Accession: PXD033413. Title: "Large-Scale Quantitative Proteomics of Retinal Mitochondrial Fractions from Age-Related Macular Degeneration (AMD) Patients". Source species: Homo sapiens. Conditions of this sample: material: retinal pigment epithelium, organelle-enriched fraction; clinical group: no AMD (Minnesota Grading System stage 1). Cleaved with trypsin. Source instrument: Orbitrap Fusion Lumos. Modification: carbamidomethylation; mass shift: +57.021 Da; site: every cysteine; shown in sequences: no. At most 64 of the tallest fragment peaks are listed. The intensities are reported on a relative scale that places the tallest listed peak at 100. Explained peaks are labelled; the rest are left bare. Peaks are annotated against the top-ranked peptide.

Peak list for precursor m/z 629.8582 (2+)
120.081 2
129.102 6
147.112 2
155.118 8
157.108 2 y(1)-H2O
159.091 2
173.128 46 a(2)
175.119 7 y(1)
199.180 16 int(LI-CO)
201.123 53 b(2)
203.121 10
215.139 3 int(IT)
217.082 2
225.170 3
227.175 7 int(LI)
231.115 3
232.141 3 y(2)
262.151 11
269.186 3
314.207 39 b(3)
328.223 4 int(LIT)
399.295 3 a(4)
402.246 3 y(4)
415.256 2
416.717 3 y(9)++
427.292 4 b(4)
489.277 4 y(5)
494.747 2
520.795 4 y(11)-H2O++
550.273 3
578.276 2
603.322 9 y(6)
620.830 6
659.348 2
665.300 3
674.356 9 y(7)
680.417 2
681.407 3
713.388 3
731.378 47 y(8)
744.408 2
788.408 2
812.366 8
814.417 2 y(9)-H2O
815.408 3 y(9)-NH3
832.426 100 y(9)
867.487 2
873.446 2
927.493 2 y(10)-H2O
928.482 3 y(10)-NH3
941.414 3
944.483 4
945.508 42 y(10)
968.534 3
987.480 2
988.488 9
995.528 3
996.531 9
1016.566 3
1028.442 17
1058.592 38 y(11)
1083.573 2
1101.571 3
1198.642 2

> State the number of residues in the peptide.
The peptide is 13 residues long.

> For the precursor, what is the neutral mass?
It comes to 1257.702 Da, via (m/z − 1.00728) × 2.

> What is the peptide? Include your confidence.
TVLITGANSGLGR
Posterior probability: 99%
Also possible: none